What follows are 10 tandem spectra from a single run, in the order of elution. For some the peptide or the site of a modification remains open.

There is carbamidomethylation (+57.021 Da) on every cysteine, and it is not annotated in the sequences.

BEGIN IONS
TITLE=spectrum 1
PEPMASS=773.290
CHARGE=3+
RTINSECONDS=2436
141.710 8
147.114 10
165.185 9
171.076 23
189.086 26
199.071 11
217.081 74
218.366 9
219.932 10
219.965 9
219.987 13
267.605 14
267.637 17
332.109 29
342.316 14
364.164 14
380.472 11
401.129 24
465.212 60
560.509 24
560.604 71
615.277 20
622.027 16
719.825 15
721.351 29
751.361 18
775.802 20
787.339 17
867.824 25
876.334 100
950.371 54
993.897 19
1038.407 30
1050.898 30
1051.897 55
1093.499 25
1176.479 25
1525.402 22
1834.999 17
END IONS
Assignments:
* 147.114 = y(1)
* 364.164 = y(3)
* 465.212 = y(4)
* 1038.407 = y(9)
* 876.334 = y(15)^2
* 1050.898 = y(18)^2
* 217.081 = b(2)
* 332.109 = b(3)
* 867.824 = y(15)-NH3^2
* 199.071 = b(2)-H2O
* 401.129 = b(4)-H2O
* 189.086 = a(2)
Candidate peptides:
#1 TDDSFSDVDCHSNQEDTGCK selected as M+1: high

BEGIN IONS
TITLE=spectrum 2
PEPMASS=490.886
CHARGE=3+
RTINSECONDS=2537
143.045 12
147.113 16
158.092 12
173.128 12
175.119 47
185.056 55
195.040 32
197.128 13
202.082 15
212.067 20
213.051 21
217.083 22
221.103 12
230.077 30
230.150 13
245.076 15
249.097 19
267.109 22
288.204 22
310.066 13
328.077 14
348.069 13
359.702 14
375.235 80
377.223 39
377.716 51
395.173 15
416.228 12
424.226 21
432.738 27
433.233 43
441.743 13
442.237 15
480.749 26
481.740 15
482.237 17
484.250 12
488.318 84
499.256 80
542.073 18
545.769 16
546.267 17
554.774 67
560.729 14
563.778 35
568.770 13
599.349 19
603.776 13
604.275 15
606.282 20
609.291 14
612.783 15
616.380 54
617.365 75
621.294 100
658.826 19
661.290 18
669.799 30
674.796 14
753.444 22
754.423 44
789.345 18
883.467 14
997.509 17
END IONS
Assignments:
* 175.119 = y(1)
* 288.204 = y(2)
* 375.235 = y(3)
* 488.318 = y(4)
* 617.365 = y(5)
* 754.423 = y(6)
* 377.716 = y(6)^2
* 883.467 = y(7)
* 442.237 = y(7)^2
* 997.509 = y(8)
* 499.256 = y(8)^2
* 563.778 = y(9)^2
* 621.294 = y(10)^2
* 230.077 = b(2)
* 158.092 = y(1)-NH3
* 599.349 = y(5)-H2O
* 433.233 = y(7)-H2O^2
* 554.774 = y(9)-H2O^2
* 612.783 = y(10)-NH3^2
* 669.799 = y(11)-NH3^2
* 212.067 = b(2)-H2O
* 213.051 = b(2)-NH3
* 328.077 = b(3)-NH3
* 202.082 = a(2)
* 217.083 = internal DE-CO
* 245.076 = internal DE
* 249.097 = internal EH-H2O
* 267.109 = internal EH
Candidate peptides:
#1 DNDENEHQ[Deamidated]LSLR: high
#2 DNDEN[Deamidated]EHQLSLR: very low

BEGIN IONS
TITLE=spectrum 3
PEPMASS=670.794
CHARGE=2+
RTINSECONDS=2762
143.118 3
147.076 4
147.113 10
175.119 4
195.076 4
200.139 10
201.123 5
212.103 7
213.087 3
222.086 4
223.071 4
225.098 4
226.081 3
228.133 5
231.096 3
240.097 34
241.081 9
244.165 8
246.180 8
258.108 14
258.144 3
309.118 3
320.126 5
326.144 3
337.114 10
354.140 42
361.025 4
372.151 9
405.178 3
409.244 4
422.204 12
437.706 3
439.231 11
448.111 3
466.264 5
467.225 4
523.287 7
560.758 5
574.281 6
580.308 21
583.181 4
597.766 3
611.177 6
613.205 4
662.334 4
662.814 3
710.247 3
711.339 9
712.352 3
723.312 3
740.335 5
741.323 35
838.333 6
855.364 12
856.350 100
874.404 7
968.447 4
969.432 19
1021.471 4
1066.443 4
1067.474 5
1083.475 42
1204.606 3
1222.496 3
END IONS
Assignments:
* 147.113 = y(1)
* 246.180 = y(2)
* 409.244 = y(3)
* 466.264 = y(4)
* 523.287 = y(5)
* 580.308 = y(6)
* 740.335 = y(7)
* 855.364 = y(8)
* 968.447 = y(9)
* 1083.475 = y(10)
* 258.108 = b(2)
* 723.312 = y(7)-NH3
* 838.333 = y(8)-NH3
* 1066.443 = y(10)-NH3
* 240.097 = b(2)-H2O
* 241.081 = b(2)-NH3
Candidate peptides:
#1 EQN[Deamidated]IDCGGGYVK: low
#2 EQNIDCGGGYVK selected as M+1: low

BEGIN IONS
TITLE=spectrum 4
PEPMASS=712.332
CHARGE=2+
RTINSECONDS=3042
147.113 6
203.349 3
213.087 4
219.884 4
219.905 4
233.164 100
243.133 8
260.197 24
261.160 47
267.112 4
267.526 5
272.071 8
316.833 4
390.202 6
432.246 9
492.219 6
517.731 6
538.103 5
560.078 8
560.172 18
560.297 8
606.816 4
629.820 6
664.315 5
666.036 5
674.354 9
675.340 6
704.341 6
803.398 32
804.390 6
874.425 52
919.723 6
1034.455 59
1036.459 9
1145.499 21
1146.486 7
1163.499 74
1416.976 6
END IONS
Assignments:
* 147.113 = y(1)
* 260.197 = y(2)
* 432.246 = y(4)
* 874.425 = y(8)
* 1034.455 = y(9)
* 517.731 = y(9)^2
* 1163.499 = y(10)
* 261.160 = b(2)
* 390.202 = b(3)
* 1145.499 = y(10)-H2O
* 233.164 = a(2)
* 243.133 = internal LE
Candidate peptides:
#1 FLECAQN[Deamidated]QGDIK: low
#2 FLECAQ[Deamidated]NQGDIK: very low
#3 FLECAQNQ[Deamidated]GDIK: very low

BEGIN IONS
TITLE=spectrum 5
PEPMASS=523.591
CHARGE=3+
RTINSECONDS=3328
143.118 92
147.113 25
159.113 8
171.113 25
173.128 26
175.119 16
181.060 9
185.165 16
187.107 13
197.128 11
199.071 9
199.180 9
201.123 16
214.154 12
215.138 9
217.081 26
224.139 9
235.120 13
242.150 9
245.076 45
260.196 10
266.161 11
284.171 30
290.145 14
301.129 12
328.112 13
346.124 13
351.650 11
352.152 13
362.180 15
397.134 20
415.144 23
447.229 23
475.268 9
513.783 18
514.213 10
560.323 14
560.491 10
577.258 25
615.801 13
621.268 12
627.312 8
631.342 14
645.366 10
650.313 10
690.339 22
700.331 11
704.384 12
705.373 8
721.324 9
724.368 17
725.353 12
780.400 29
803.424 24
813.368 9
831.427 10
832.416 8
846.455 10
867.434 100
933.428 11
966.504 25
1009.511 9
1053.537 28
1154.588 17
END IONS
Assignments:
* 147.113 = y(1)
* 284.171 = y(2)
* 560.323 = y(4)
* 780.400 = y(6)
* 867.434 = y(7)
* 966.504 = y(8)
* 1053.537 = y(9)
* 1154.588 = y(10)
* 171.113 = b(2)
* 266.161 = y(2)-H2O
* 143.118 = a(2)
* 328.112 = internal DET-H2O
* 346.124 = internal DET
Candidate peptides:
#1 AVDETSVSGYIYHK: very high

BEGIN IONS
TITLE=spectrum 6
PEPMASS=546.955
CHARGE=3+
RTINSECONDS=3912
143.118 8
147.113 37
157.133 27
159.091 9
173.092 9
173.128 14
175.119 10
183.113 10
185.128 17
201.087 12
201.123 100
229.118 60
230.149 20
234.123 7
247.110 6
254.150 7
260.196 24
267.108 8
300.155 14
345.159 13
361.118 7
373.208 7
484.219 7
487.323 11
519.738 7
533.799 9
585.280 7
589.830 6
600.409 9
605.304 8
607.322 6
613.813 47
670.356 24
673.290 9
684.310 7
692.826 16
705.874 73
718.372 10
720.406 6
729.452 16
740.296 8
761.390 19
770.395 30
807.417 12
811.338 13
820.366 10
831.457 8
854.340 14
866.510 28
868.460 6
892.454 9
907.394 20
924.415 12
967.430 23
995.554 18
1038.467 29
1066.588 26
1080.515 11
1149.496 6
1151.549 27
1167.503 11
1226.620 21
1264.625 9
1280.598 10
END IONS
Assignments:
* 147.113 = y(1)
* 260.196 = y(2)
* 487.323 = y(4)
* 600.409 = y(5)
* 729.452 = y(6)
* 866.510 = y(7)
* 995.554 = y(8)
* 1066.588 = y(9)
* 533.799 = y(9)^2
* 1226.620 = y(10)
* 613.813 = y(10)^2
* 670.356 = y(11)^2
* 705.874 = y(12)^2
* 770.395 = y(13)^2
* 229.118 = b(2)
* 300.155 = b(3)
* 605.304 = y(10)-NH3^2
* 761.390 = y(13)-H2O^2
* 201.123 = a(2)
* 157.133 = internal AL-CO
* 173.092 = internal EA-CO
* 185.128 = internal AL
* 201.087 = internal EA
* 267.108 = internal EH
* 345.159 = internal ALC
* 361.118 = internal CAE
Candidate peptides:
#1 VEALCAEHQ[Deamidated]INLIK: very high

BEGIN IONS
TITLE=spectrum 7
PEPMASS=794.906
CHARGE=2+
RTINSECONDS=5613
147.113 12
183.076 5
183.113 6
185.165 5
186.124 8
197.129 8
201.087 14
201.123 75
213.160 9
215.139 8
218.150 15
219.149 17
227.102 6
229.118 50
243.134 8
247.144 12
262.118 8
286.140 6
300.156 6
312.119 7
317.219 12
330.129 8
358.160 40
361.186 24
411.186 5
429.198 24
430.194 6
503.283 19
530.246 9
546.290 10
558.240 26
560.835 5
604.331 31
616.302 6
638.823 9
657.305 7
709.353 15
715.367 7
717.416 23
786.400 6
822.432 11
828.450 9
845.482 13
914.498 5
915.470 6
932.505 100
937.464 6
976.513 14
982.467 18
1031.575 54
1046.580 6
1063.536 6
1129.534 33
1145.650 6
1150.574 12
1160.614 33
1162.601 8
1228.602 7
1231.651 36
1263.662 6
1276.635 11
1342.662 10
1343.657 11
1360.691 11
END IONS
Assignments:
* 147.113 = y(1)
* 218.150 = y(2)
* 317.219 = y(3)
* 503.283 = y(5)
* 604.331 = y(6)
* 717.416 = y(7)
* 932.505 = y(9)
* 1031.575 = y(10)
* 1160.614 = y(11)
* 1231.651 = y(12)
* 1360.691 = y(13)
* 229.118 = b(2)
* 358.160 = b(3)
* 429.198 = b(4)
* 558.240 = b(5)
* 657.305 = b(6)
* 828.450 = y(8)-NH3
* 914.498 = y(9)-H2O
* 915.470 = y(9)-NH3
* 1343.657 = y(13)-NH3
* 411.186 = b(4)-H2O
* 201.123 = a(2)
* 530.246 = a(5)
* 786.400 = p-NH3^2
* 183.076 = internal EA-H2O
* 197.129 = internal LT-H2O
* 201.087 = internal EA
* 215.139 = internal LT
* 243.134 = internal LE
* 286.140 = internal GEV
* 300.156 = internal AEV
* 312.119 = internal EAE-H2O
* 330.129 = internal EAE
Candidate peptides:
#1 DLEAEVSQLTGEVAK: very high

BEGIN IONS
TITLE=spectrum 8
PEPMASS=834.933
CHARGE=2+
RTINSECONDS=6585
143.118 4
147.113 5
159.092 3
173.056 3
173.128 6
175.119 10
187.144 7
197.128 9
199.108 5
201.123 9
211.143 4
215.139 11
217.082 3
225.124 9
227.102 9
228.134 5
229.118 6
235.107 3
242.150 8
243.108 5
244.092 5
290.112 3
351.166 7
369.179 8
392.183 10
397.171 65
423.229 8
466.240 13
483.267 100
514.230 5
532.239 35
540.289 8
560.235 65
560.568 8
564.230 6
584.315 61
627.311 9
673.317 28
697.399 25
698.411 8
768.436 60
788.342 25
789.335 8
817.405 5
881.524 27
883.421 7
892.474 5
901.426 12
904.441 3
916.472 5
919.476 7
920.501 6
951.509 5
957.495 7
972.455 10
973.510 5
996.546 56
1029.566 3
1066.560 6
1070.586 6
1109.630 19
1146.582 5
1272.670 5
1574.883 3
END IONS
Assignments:
* 175.119 = y(1)
* 483.267 = y(4)
* 584.315 = y(5)
* 697.399 = y(6)
* 768.436 = y(7)
* 881.524 = y(8)
* 996.546 = y(9)
* 1109.630 = y(10)
* 225.124 = b(2)
* 397.171 = b(4)
* 560.235 = b(5)
* 673.317 = b(6)
* 788.342 = b(7)
* 901.426 = b(8)
* 466.240 = y(4)-NH3
* 883.421 = b(8)-H2O
* 197.128 = a(2)
* 369.179 = a(4)
* 532.239 = a(5)
* 173.056 = internal GD
* 187.144 = internal IT-CO
* 199.108 = internal TP
* 201.123 = internal LD-CO
* 215.139 = internal IT
* 229.118 = internal LD
* 392.183 = internal DYL
Candidate peptides:
#1 [Gln->pyro-Glu]-QIGDYLDIAITPPNR: very high

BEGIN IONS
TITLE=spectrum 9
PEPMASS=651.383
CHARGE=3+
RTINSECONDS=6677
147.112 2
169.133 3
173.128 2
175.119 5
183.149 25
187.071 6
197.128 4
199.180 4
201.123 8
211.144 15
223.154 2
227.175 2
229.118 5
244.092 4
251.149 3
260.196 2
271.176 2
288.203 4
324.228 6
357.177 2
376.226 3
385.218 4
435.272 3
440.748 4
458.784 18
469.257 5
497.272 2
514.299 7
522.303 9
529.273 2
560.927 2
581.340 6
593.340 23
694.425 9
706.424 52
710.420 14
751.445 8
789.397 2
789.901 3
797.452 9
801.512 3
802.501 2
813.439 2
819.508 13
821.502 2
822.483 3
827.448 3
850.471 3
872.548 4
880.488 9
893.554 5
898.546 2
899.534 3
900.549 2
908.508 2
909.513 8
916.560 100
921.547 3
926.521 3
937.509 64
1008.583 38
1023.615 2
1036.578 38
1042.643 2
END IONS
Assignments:
* 175.119 = y(1)
* 288.203 = y(2)
* 435.272 = y(3)
* 522.303 = y(4)
* 593.340 = y(5)
* 706.424 = y(6)
* 819.508 = y(7)
* 916.560 = y(8)
* 458.784 = y(8)^2
* 229.118 = b(2)
* 385.218 = b(3)
* 581.340 = b(5)
* 694.425 = b(6)
* 751.445 = b(7)
* 376.226 = b(7)^2
* 880.488 = b(8)
* 440.748 = b(8)^2
* 937.509 = b(9)
* 469.257 = b(9)^2
* 1036.578 = b(10)
* 271.176 = y(2)-NH3
* 898.546 = y(8)-H2O
* 899.534 = y(8)-NH3
* 201.123 = a(2)
* 909.513 = a(9)
* 1008.583 = a(10)
* 169.133 = internal PV-CO
* 183.149 = internal PI-CO
* 187.071 = internal GE
* 197.128 = internal PV
* 199.180 = internal IL-CO
* 211.144 = internal PI
* 227.175 = internal IL
* 244.092 = internal GEG
* 324.228 = internal PIL
* 357.177 = internal LGEG
Candidate peptides:
#1 DLRPVLGEGVPILASFLR: very high

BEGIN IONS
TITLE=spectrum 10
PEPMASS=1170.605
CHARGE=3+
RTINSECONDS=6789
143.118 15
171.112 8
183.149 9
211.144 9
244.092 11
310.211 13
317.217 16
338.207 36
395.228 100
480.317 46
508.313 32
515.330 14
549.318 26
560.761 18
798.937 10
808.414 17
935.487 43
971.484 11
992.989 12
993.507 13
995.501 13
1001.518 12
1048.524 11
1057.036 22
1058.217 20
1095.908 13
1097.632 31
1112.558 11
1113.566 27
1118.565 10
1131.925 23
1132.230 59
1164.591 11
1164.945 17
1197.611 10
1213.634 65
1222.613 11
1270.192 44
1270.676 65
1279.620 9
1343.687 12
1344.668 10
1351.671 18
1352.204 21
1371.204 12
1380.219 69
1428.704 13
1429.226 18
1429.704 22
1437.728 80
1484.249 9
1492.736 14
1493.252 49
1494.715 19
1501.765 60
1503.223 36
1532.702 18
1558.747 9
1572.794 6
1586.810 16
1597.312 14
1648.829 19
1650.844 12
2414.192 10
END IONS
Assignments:
* 317.217 = y(3)
* 1097.632 = y(10)
* 549.318 = y(10)^2
* 798.937 = y(14)^2
* 935.487 = y(17)^2
* 992.989 = y(18)^2
* 1057.036 = y(19)^2
* 1113.566 = y(20)^2
* 1213.634 = y(22)^2
* 1270.192 = y(23)^2
* 1380.219 = y(25)^2
* 1437.728 = y(26)^2
* 1501.765 = y(27)^2
* 1586.810 = y(29)^2
* 1095.908 = y(30)^3
* 338.207 = b(3)
* 395.228 = b(4)
* 508.313 = b(5)
* 808.414 = b(8)
* 971.484 = b(9)
* 1597.312 = b(29)^2
* 1048.524 = y(19)-NH3^2
* 1371.204 = y(25)-H2O^2
* 1428.704 = y(26)-H2O^2
* 1429.226 = y(26)-NH3^2
* 1492.736 = y(27)-H2O^2
* 1493.252 = y(27)-NH3^2
* 310.211 = a(3)
* 480.317 = a(5)
* 1164.591 = p-H2O^3
* 1164.945 = p-NH3^3
* 143.118 = internal IG-CO
* 171.112 = internal IG
* 183.149 = internal LP-CO
* 211.144 = internal LP
* 244.092 = internal QD
Candidate peptides:
#1 [Gln->pyro-Glu]-QLIGIQDGYLSLLQDSGEVREDLRLPEGDLGK: high

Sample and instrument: Material from Homo sapiens was analysed. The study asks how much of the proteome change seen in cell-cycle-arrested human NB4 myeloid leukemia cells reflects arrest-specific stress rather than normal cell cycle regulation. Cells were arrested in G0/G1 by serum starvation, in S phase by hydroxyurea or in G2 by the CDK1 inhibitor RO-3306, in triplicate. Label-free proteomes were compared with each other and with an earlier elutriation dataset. Fragmentation was done with HCD.